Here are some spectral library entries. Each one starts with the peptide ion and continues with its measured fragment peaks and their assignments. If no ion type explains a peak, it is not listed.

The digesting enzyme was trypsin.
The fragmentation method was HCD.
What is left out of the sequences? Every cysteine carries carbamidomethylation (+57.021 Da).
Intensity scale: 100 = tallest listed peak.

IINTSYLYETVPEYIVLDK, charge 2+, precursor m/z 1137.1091
• 976.536|100 y8
• 1468.762|46 y12
• 1305.691|29 y11
• 602.320|29 PEYIV internal
• 474.292|29 y4
• 1581.846|28 y13
• 390.167|23 PEY internal
• 1176.651|23 y10
• 216.097|22 NT internal
• 674.356|22 b6-H2O
• 503.251|22 PEYI internal
• 199.181|21 a2
• 341.219|17 b3
• 1075.609|16 y9
• 1744.908|15 y14
• 227.176|15 b2
• 375.225|15 y3
• 750.441|14 y6
• 587.376|13 y5
• 228.135|12 IN internal
• 692.365|12 b6
• 329.183|12 INT internal
• 262.141|12 y2
• 511.290|11 b5-H2O
• 277.155|11 YL internal
• 788.426|10 b7-NH3
• 227.102|9 PE internal
• 346.174|8 SYL-H2O internal
• 442.268|8 b4
• 198.087|8 NT-H2O internal
• 364.188|7 SYL internal
• 311.173|7 INT-H2O internal
• 1832.941|7 y15 13C
• 414.270|6 a4
• 664.367|6 a6
• 1831.950|5 y15
• 489.236|5 VPEY internal
• 188.103|5 NT-CO internal
• 251.102|5 SY internal
• 512.270|4 b5-NH3
Chance of being right: 99%

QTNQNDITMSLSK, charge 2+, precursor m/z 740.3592
• 234.145|100 y2
• 666.358|84 y6
• 434.260|69 y4
• 327.131|60 b3-NH3
• 731.359|55 p-H2O 2+
• 1008.516|54 y9
• 213.087|46 b2-NH3
• 230.115|42 b2
• 212.103|40 b2-H2O
• 344.157|36 b3
• 1250.606|33 y11
• 894.460|33 y8
• 347.231|29 y3
• 565.304|25 y5
• 779.438|25 y7
• 202.120|23 a2
• 683.283|20 b6-H2O
• 216.136|17 y2-H2O
• 684.268|17 b6-NH3
• 1120.542|15 y10-NH3 13C
• 1119.539|14 y10-NH3
• 796.365|14 b7-H2O
• 559.785|13 y10-H2O 2+
• 991.488|13 y9-NH3
Chance of being right: 99%

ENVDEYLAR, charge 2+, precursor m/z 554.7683
• 766.374|100 y6
• 651.349|49 y5
• 522.305|43 y4
• 865.443|38 y7
• 244.093|35 b2
• 226.083|34 b2-H2O
• 175.119|27 y1
• 246.157|27 y2
• 359.241|23 y3
• 136.076|18 Imm-Y
• 633.336|12 y5-H2O
• 245.076|11 DE internal
• 325.151|10 b3-H2O
• 186.124|8 NV-CO internal
• 748.362|8 y6-H2O
• 216.099|7 a2
• 440.180|7 b4-H2O
• 215.103|5 VD internal
• 229.130|5 y2-NH3
• 408.141|5 DEY internal
• 979.493|5 y8
• 227.066|4 b2-NH3
• 158.093|4 y1-NH3
• 342.214|3 y3-NH3
• 326.139|3 b3-NH3
• 521.223|3 DEYL internal
• 187.109|2 VD-CO internal
• 344.148|2 VDE internal
• 847.435|2 y7-H2O
• 293.114|2 EY internal
• 214.120|2 NV internal
• 343.161|2 b3
• 505.280|2 y4-NH3
• 569.220|2 b5-H2O
Chance of being right: 99%

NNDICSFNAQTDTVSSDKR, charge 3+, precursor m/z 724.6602
• 1008.500|100 y9
• 344.121|98 b3
• 303.214|98 y2
• 229.094|78 b2
• 592.310|59 y5
• 212.067|53 b2-NH3
• 907.453|51 y8
• 858.890|49 y15 2+ 13C
• 792.429|47 y7
• 1136.564|39 y10
• 858.390|38 y15 2+
• 175.119|37 y1
• 1207.593|36 y11
• 327.093|32 b3-NH3
• 778.377|28 y14 2+
• 1321.639|28 y12
• 849.884|26 y15-NH3 2+
• 201.124|25 TV internal
• 691.372|23 y6
• 661.315|19 y12 2+
• 1119.530|18 y10-NH3
• 186.088|17 NA internal
• 248.069|17 CS internal
• 735.355|15 y13 2+ 13C
• 914.929|15 y16 2+
• 972.450|13 y17 2+
• 230.077|12 ND internal
• 420.187|12 SFNA internal
• 274.122|12 IC internal
• 457.205|12 b4
• 652.813|12 y12-NH3 2+
• 734.856|11 y13 2+
• 201.102|11 a2
• 568.779|10 y10 2+
• 202.083|10 ND-CO internal
• 158.092|10 y1-NH3
• 604.299|10 y11 2+
• 262.119|10 FN internal
• 229.120|10 DI internal
• 200.104|10 AQ internal
Chance of being right: 99%